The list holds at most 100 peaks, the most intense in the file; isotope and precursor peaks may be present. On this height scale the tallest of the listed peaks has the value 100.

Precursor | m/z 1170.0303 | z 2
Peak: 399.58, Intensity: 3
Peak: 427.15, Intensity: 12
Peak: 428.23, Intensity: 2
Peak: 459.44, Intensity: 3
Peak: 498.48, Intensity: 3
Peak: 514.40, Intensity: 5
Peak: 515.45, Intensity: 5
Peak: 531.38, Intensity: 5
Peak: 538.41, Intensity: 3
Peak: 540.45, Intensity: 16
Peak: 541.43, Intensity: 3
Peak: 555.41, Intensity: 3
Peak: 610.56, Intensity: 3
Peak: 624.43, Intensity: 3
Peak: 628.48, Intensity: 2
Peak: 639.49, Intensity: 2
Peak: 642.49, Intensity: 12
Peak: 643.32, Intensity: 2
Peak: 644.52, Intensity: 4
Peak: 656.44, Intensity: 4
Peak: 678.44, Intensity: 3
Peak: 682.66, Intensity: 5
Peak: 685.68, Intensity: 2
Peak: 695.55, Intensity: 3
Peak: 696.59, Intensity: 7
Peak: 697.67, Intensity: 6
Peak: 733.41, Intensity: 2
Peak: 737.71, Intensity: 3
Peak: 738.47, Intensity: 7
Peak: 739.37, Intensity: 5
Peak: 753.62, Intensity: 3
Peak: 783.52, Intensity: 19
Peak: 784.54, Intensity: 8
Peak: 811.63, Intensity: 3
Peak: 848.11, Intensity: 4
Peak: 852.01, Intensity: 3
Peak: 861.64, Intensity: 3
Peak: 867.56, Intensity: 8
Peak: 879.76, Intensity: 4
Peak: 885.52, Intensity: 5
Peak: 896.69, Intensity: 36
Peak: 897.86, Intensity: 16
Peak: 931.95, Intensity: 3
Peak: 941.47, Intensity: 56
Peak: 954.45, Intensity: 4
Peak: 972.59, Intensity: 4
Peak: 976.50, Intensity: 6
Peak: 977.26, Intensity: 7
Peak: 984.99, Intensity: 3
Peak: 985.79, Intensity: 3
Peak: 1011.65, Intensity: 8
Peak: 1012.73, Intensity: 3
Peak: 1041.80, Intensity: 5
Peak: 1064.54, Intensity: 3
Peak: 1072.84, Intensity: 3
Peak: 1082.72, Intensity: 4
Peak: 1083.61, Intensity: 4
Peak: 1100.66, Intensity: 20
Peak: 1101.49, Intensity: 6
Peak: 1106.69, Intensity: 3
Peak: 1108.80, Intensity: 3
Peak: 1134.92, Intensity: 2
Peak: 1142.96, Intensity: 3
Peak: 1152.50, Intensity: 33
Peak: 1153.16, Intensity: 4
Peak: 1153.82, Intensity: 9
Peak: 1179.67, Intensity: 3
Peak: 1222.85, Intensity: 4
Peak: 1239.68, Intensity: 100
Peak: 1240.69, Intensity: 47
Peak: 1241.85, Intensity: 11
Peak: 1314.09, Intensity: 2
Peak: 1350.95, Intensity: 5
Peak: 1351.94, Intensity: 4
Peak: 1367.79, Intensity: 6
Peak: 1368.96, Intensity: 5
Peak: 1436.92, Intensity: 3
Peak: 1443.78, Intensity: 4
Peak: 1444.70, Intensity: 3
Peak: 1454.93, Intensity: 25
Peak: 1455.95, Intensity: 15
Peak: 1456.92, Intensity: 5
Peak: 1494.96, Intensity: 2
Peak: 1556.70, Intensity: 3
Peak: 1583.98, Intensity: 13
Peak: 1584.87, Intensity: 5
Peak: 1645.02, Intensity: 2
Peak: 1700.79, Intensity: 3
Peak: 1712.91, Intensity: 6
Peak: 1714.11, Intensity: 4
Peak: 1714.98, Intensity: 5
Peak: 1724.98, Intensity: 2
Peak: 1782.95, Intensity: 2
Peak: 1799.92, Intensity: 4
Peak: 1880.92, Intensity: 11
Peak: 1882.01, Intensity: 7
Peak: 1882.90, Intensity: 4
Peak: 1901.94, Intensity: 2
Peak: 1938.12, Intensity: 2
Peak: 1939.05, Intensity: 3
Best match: EEEAPAEESQPMDLSGVHVER
Probability correct: 99%
Precursor mass error: +3.3 ppm
Intensity explained: 59%
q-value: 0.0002
Taxon: Myxococcus xanthus
Stretches of unproven order: E1-A4, P5-A6, P11-M12, H18-R21
Fragment assignments:
- y11, 1239.68
- y11 isotope, 1240.69
- y8, 896.69
- y13, 1454.93
- b10, 1100.66
- y7, 783.52
- y4, 540.45
- y8 isotope, 897.86
- y13 isotope, 1455.95
- y14, 1583.98
- y17, 1880.92
- b8-H2O, 867.56
- y7 isotope, 784.54
- y9, 1011.65
- b7-H2O, 738.47
- y17 isotope, 1882.01
- y6, 696.59
- y12, 1367.79
- b10 isotope, 1101.49
- y15, 1712.91
- b8, 885.52
- y14 isotope, 1584.87
- y12 isotope, 1368.96
- b10-NH3, 1083.61
- b9-H2O, 954.45
- b9, 972.59
- b17, 1799.92
- b10-H2O, 1082.72
- b13, 1443.78
- b13 isotope, 1444.70
- b5-H2O, 538.41
- b4, 459.44
- b14, 1556.70
- y9 isotope, 1012.73
- y6-H2O, 678.44
- b11-H2O, 1179.67
- y13-H2O, 1436.92
- y4 isotope, 541.43
- b16, 1700.79
- b17-NH3, 1782.95
- y5, 639.49

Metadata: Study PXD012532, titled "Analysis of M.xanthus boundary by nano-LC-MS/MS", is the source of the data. The sample was prepared from Myxococcus xanthus DK 1622. Proteolytic enzyme: trypsin. Mass spectrometer LTQ Orbitrap Velos, fragmentation CID. The fragment scans are low resolution (about ±0.5 m/z).